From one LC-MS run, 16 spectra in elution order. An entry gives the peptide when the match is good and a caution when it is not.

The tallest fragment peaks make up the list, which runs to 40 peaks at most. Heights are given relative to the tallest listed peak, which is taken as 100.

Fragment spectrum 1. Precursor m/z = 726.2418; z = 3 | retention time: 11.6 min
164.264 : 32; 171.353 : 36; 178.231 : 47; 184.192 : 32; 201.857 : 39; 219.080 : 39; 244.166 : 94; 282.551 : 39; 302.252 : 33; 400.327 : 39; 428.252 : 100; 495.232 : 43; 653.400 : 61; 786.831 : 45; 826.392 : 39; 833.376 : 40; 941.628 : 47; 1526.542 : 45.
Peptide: AM[+15.9949]GDEDS[+79.9663]GDS[+79.9663]DTS[+79.9663]PKPSPK
ID confidence: 25%
Other contenders: AM[+15.9949]GDEDSGDS[+79.9663]DT[+79.9663]S[+79.9663]PKPSPK (15%); AM[+15.9949]GDEDS[+79.9663]GDSDT[+79.9663]S[+79.9663]PKPSPK (15%)
Same sequence; the site is what is uncertain.
Peak identities (best match):
244.166	y2
428.252	y4
653.400	y6
219.080	b2

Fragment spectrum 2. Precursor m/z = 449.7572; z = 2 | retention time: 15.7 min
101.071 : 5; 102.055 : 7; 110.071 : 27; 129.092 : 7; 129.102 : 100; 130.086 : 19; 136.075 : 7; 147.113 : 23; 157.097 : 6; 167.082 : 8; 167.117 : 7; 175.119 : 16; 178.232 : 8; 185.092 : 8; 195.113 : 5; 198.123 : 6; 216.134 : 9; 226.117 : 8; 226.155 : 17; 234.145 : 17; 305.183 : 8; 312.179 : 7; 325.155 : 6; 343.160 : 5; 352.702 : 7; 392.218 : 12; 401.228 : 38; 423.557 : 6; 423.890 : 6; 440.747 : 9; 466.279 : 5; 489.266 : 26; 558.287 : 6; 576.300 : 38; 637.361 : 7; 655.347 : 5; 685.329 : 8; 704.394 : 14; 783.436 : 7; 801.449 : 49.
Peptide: PPKSPSASK
ID confidence: 99%
Theoretical neutral mass: 897.4920 Da; Share of listed intensity explained: 76%; Order not shown by the fragments: none
Peak identities:
147.113	y1
234.145	y2
305.183	y3
392.218	y4
489.266	y5
576.300	y6
704.394	y7
352.702	y7++
801.449	y8
401.228	y8++
195.113	b2
129.102	y1-H2O
130.086	y1-NH3
216.134	y2-H2O
558.287	y6-H2O
783.436	y8-H2O
167.117	a2
440.747	p-H2O++
157.097	int SP-CO
167.082	int SP-H2O
185.092	int SP
226.155	int PK
343.160	int SPSA

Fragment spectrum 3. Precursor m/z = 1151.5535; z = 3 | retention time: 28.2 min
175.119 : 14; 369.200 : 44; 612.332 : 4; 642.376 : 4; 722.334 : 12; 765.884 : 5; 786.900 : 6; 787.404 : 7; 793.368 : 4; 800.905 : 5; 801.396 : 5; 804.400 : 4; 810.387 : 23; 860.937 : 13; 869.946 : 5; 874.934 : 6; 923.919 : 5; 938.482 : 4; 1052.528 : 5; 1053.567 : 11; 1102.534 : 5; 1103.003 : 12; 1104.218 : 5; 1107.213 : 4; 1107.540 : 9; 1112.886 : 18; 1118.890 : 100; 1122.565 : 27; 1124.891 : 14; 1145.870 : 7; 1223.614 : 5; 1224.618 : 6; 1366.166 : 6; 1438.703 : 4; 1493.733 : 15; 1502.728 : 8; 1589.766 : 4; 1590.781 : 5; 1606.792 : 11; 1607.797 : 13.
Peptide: RRSLEPS[+79.9663]EN[+0.9840]VHGAGGAFPASQTPSKPASADGHR
ID confidence: 80%
Other contenders: RRS[+79.9663]LEPSENVHGAGGAFPASQTPSKPASADGHR with an M+1 precursor (5%)
Peak identities (best match):
175.119	y1
369.200	y3
810.387	y8
938.482	y9
1122.565	y11
1223.614	y12
1438.703	y14
1606.792	y16
1102.534	y23++
923.919	b17++
1589.766	y16-NH3
801.396	b16-H3PO4++
874.934	b17-H3PO4++
1493.733	b30-H3PO4++
1118.890	p-H3PO4+++
1145.870	p-NH3+++
1224.618	y12 isotope
1590.781	y16-NH3 isotope
1607.797	y16 isotope

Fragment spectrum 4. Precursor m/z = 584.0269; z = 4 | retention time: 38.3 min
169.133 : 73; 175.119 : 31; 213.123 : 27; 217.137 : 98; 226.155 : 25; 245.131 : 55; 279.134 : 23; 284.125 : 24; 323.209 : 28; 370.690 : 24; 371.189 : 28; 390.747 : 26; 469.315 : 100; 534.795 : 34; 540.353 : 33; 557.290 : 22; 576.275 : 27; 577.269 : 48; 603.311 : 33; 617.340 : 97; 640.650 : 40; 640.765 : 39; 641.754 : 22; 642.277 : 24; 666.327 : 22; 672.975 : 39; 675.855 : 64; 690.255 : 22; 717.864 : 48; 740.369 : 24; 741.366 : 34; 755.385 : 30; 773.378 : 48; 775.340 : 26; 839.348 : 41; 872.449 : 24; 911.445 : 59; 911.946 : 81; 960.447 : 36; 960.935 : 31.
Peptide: IMAPPERDMS[+79.9663]PSEGDVAPPKK with an M+1 precursor
ID confidence: 60%
Other contenders: IMAPPERDMSPS[+79.9663]EGDVAPPKK with an M+1 precursor (15%)
Same sequence; the site is what is uncertain.
Peak identities (best match):
469.315	y4
540.353	y5
960.447	y17++
672.975	y18+++
245.131	b2
911.445	y17-H3PO4++
217.137	a2
323.209	int PPK
911.946	y17-H3PO4++ isotope

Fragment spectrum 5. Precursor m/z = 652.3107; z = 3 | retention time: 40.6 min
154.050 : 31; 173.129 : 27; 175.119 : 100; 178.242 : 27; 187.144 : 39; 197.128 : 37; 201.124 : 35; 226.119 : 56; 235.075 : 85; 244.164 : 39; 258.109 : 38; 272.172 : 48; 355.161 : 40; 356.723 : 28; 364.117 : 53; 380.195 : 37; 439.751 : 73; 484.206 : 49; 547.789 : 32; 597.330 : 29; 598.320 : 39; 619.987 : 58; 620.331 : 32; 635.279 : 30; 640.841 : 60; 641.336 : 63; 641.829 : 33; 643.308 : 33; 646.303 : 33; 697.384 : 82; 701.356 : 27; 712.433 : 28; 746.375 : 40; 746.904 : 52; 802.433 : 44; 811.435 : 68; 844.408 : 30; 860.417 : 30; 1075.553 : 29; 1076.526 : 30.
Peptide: SM[+15.9949]EVLSVTDGGS[+79.9663]PVPARR with an M+1 precursor
ID confidence: 90%
Theoretical neutral mass: 1952.9027 Da; Share of listed intensity explained: 50%; Order not shown by the fragments: S1-M2, L5-S6, V7-R17
Peak identities:
175.119	y1
646.303	y12++
746.375	y14++
860.417	y16++
235.075	b2
364.117	b3
844.408	y7-H2O
439.751	y9-H3PO4++
547.789	y11-H3PO4++
597.330	y12-H3PO4++
640.841	y13-H3PO4++
697.384	y14-H3PO4++
746.904	y15-H3PO4++
811.435	y16-H3PO4++
173.129	int LS-CO
197.128	int PV
201.124	int LS

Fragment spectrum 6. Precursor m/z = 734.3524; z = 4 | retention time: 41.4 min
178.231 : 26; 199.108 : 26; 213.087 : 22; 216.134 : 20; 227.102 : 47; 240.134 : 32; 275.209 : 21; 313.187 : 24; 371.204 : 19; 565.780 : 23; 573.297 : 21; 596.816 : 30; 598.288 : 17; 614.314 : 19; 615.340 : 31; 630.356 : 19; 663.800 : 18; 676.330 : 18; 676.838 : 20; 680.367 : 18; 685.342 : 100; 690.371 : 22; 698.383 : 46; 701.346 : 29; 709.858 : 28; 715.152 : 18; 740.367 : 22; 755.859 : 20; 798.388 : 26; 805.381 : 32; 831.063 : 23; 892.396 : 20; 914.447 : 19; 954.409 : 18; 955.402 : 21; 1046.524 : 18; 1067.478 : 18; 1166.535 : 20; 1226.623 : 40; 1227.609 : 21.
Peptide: no confident match

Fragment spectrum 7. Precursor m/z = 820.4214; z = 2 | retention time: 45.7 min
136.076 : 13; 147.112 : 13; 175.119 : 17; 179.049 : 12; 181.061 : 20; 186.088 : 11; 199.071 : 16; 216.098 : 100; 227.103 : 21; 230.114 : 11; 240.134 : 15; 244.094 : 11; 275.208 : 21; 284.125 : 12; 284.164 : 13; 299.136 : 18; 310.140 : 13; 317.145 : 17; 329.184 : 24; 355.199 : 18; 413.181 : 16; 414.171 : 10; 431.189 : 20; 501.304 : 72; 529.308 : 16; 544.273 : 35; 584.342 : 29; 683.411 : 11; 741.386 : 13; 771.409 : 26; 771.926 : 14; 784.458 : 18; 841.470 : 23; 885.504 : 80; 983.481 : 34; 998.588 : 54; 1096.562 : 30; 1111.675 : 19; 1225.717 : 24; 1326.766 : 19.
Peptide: SQTNLITTVT[+79.9663]PEKK
ID confidence: 98%
Theoretical neutral mass: 1638.8230 Da; Share of listed intensity explained: 76%; Order not shown by the fragments: S1-Q2, T7-T10, P11-E12
Peak identities:
147.112	y1
275.208	y2
501.304	y4
983.481	y8
1096.562	y9
216.098	b2
317.145	b3
431.189	b4
544.273	b5
584.342	y5-H3PO4
683.411	y6-H3PO4
784.458	y7-H3PO4
885.504	y8-H3PO4
998.588	y9-H3PO4
1111.675	y10-H3PO4
1225.717	y11-H3PO4
1326.766	y12-H3PO4
199.071	b2-NH3
299.136	b3-H2O
413.181	b4-H2O
741.386	b7-NH3
227.103	int PE
230.114	int QT
329.184	int TNL
355.199	int PEK

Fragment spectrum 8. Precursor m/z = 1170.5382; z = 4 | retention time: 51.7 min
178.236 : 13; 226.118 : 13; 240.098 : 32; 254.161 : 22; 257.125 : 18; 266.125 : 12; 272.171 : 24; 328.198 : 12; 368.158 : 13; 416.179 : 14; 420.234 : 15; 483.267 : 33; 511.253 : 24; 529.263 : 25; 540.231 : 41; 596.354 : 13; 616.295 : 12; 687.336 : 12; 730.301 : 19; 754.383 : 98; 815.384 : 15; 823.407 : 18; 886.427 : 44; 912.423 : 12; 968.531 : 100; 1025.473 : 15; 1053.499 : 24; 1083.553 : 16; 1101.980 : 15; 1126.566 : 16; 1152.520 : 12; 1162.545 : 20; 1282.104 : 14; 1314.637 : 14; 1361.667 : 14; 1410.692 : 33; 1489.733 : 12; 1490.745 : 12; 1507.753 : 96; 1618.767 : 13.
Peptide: DGDKLSAGAAPS[+79.9663]EESPERPVEPTEEQQQQPPTEDPQFLHQAK with an M+1 precursor
ID confidence: 90%
Theoretical neutral mass: 4677.1144 Da; Share of listed intensity explained: 72%; Order not shown by the fragments: D1-K4, G8-A9, P11-E21, P22-Q29, P31-E33, P35-F37, H39-K42
Peak identities:
483.267	y4
596.354	y5
968.531	y8
1083.553	y9
1410.692	y12
1507.753	y13
754.383	y13++
416.179	b4
529.263	b5
616.295	b6
687.336	b7
815.384	b9
886.427	b10
1101.980	b21++
328.198	y3-H2O
1489.733	y13-H2O
1490.745	y13-NH3
1618.767	y14-NH3
511.253	b5-H2O
226.118	int QP
254.161	int RP
257.125	int QQ
266.125	int HQ
540.231	int PPTED

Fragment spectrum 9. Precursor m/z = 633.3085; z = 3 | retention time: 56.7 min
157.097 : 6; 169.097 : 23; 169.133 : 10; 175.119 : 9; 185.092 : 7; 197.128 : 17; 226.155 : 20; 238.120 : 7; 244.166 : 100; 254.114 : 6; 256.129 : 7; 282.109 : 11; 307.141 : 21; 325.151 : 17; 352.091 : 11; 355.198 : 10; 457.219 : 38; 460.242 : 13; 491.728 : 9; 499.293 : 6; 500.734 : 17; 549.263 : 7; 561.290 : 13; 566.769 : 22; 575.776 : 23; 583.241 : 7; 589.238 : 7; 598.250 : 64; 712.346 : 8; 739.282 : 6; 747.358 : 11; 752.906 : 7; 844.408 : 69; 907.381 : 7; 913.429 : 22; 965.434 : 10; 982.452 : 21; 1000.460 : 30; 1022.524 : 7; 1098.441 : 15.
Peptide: none found

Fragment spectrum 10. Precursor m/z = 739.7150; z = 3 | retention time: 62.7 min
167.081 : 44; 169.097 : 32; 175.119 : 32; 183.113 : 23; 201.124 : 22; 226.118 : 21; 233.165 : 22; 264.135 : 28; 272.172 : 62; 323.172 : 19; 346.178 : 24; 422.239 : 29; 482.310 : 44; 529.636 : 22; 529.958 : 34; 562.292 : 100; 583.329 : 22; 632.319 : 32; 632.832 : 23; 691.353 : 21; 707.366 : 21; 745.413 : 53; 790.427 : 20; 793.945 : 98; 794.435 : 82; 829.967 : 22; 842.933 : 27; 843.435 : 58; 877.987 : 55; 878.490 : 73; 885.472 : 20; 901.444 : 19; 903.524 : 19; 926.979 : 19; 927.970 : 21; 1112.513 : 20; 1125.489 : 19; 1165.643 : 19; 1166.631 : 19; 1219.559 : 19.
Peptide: VTYPAPPQVPPTRYS[+79.9663]PIPR with an M+1 precursor
ID confidence: 80%
Other contenders: VTYPAPPQVPPT[+79.9663]RYSPIPR with an M+1 precursor (10%)
Same sequence; the site is what is uncertain.
Peak identities (best match):
175.119	y1
272.172	y2
482.310	y4
632.319	y10++
842.933	y14++
926.979	y16++
201.124	b2
1165.643	y10-H3PO4
583.329	y10-H3PO4++
745.413	y13-H3PO4++
793.945	y14-H3PO4++
877.987	y16-H3PO4++
183.113	b2-H2O
346.178	b3-H2O
323.172	int PPQ
422.239	int PPQV
843.435	y14++ isotope
878.490	y16-H3PO4++ isotope

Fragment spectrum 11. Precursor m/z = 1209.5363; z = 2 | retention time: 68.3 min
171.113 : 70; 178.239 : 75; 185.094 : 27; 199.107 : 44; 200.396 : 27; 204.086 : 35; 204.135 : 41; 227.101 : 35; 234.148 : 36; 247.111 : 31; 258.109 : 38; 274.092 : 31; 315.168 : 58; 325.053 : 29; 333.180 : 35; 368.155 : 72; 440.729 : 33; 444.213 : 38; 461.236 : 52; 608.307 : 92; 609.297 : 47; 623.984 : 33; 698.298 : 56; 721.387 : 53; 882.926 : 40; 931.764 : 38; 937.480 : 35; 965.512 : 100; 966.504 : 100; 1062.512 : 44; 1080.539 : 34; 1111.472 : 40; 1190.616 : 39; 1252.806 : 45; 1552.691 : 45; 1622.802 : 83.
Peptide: TPTEEGT[+79.9663]PTSEQNPFLFQEGK with an M+1 precursor
ID confidence: 45%
Other contenders: TPTEEGTPTS[+79.9663]EQNPFLFQEGK with an M+1 precursor (10%); TPT[+79.9663]EEGTPTSEQNPFLFQEGK with an M+1 precursor (10%); TPT[+79.9663]EEGTPTSEQN[+0.9840]PFLFQEGK (10%)
Peak identities (best match):
204.135	y2
333.180	y3
461.236	y4
608.307	y5
721.387	y6
965.512	y8
199.107	b2
315.168	y3-H2O
444.213	y4-NH3
1062.512	y9-NH3
698.298	b7-H3PO4
171.113	a2

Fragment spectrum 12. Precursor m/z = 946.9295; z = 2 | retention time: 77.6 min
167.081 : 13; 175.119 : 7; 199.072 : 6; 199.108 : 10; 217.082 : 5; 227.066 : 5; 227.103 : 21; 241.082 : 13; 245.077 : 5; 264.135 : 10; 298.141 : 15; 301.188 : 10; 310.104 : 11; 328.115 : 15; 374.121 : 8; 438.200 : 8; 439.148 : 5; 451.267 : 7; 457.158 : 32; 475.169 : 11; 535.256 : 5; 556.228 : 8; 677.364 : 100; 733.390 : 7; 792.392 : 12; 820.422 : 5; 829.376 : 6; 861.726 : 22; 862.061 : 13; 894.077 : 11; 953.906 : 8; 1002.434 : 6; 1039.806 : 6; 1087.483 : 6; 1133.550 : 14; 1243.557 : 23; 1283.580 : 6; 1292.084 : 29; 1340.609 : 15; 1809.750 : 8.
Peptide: PPLS[+79.9663]PSTPSESPTFSPGK
ID confidence: 45%
Other contenders: PPLSPST[+79.9663]PSESPTFSPGK (10%)
Same sequence; the site is what is uncertain.
Peak identities (best match):
301.188	y3
733.390	y7
820.422	y8
1133.550	y11

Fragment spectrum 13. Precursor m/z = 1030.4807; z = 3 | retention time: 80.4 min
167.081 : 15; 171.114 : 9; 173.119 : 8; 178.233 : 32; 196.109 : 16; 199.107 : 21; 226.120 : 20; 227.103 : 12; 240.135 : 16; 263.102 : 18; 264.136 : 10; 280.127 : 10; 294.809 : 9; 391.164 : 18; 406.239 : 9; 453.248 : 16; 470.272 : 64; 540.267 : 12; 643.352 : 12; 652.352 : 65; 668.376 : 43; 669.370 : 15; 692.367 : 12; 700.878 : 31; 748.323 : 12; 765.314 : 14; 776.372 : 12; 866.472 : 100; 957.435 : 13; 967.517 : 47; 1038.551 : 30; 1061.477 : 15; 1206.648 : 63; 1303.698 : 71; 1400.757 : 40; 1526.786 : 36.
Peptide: GAFDMSGVGGSLAESVGS[+79.9663]PPPAATPTPTPPTR
ID confidence: 85%
Theoretical neutral mass: 3088.4213 Da; Share of listed intensity explained: 78%; Order not shown by the fragments: G1-D4, M5-V8, G9-S18, P21-A22, P25-T26, P27-T28, P29-R32
Peak identities:
470.272	y4
668.376	y6
866.472	y8
967.517	y9
1038.551	y10
1206.648	y12
1303.698	y13
652.352	y13++
1400.757	y14
700.878	y14++
391.164	b4
765.314	b8
453.248	y4-NH3
643.352	y13-H2O++
692.367	y14-NH3++
1526.786	y16-H3PO4
1061.477	b12-H2O
171.114	int TP-CO
199.107	int TP
240.135	int PAA
263.102	int FD

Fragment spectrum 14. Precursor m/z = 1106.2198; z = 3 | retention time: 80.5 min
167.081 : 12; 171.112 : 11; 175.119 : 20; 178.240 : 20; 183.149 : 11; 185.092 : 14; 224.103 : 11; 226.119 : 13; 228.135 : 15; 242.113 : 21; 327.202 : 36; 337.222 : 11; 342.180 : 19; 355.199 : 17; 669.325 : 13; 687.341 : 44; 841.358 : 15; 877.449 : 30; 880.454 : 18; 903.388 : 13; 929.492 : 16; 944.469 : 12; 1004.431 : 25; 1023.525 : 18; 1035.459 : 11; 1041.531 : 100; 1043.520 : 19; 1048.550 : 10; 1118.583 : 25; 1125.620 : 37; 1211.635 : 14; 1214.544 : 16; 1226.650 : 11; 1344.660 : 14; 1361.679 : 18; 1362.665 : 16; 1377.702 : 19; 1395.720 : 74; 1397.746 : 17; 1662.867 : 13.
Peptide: LNNLSPASHLASSS[+79.9663]PPPGLPSGLPSGLPSGSPSR with an M+1 precursor
ID confidence: 40%
Other contenders: LNNLS[+79.9663]PASHLASSSPPPGLPSGLPSGLPSGSPSR with an M+1 precursor (20%); LNNLSPASHLASS[+79.9663]SPPPGLPSGLPSGLPSGSPSR with an M+1 precursor (10%); LNNLSPASHLAS[+79.9663]SSPPPGLPSGLPSGLPSGSPSR with an M+1 precursor (10%)
Same sequence; the site is what is uncertain.
Peak identities (best match):
175.119	y1
687.341	y7
944.469	y10
1041.531	y11
1211.635	y13
1395.720	y15
1662.867	y18
880.454	y19++
228.135	b2
342.180	b3
1118.583	b11
669.325	y7-H2O
1023.525	y11-H2O
1377.702	y15-H2O
1361.679	b14-H3PO4
167.081	int SP-H2O
171.112	int GL
185.092	int SP
224.103	int PSG-H2O
242.113	int PSG
355.199	int GLPS

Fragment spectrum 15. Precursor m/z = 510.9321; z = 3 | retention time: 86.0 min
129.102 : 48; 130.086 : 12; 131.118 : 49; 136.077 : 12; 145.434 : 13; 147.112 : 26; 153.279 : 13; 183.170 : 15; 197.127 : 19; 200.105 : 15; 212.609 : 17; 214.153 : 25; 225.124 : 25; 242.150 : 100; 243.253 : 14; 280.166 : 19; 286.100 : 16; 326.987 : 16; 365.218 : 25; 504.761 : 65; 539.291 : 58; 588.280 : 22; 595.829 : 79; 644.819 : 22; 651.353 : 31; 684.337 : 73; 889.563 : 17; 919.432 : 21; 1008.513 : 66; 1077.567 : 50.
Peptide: LQIPS[+79.9663]VKGFDFAK with an M+1 precursor
ID confidence: 90%
Theoretical neutral mass: 1528.7691 Da; Share of listed intensity explained: 57%; Order not shown by the fragments: L1-Q2, P4-K7, G8-D10, F11-A12
Peak identities:
147.112	y1
365.218	y3
684.337	y6
588.280	y10++
644.819	y11++
242.150	b2
129.102	y1-H2O
130.086	y1-NH3
1077.567	y10-H3PO4
539.291	y10-H3PO4++
595.829	y11-H3PO4++
225.124	b2-NH3
214.153	a2

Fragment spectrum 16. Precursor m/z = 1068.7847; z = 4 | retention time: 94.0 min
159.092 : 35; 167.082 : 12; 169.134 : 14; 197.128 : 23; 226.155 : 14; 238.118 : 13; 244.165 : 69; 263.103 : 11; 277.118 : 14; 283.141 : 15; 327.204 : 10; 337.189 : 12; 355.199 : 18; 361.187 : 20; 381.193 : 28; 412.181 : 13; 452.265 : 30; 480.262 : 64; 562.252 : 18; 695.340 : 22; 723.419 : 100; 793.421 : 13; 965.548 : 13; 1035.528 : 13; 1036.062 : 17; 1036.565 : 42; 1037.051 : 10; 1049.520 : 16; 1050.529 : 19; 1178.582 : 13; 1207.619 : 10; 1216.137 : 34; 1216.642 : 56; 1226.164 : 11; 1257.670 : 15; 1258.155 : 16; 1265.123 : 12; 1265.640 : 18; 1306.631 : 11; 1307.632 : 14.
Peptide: VPSAPGQESPVPDTKSTPPTRNEPTT[+79.9663]PSWLAEIPPWVPK with an M+1 precursor
ID confidence: 15%
Other contenders: VPSAPGQESPVPDTKST[+79.9663]PPTRNEPTTPSWLAEIPPWVPK with an M+1 precursor (15%); VPSAPGQESPVPDTKS[+79.9663]TPPTRNEPTTPSWLAEIPPWVPK with an M+1 precursor (5%); VPSAPGQESPVPDTKSTPPTRNEPT[+79.9663]TPSWLAEIPPWVPK with an M+1 precursor (5%)
Same sequence; the site is what is uncertain.
Peak identities (best match):
244.165	y2
723.419	y6
965.548	y8
197.128	b2
355.199	b4
1049.520	b11
226.155	y2-H2O
337.189	b4-H2O
1178.582	b23-NH3++
169.134	a2
327.204	a4
283.141	int PGQ
381.193	int PPW
412.181	int PGQE
480.262	int PPWV
159.092	imm. W
1050.529	b11 isotope

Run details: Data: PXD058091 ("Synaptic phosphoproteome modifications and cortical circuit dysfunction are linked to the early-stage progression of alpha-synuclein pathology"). The analysed material came from Mus musculus. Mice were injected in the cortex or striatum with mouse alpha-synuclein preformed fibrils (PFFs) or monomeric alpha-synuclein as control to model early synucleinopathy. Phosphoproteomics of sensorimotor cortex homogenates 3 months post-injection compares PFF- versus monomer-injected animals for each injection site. Sample conditions: strain: C57; material: sensorimotor cortex homogenate; treatment: alpha-synuclein preformed fibrils; time: 3 months post-injection; extract: phosphopeptide enrichment (PolyMAC). The enzyme used for digestion was trypsin. The instrument was Orbitrap Fusion Lumos, and the fragmentation method was HCD.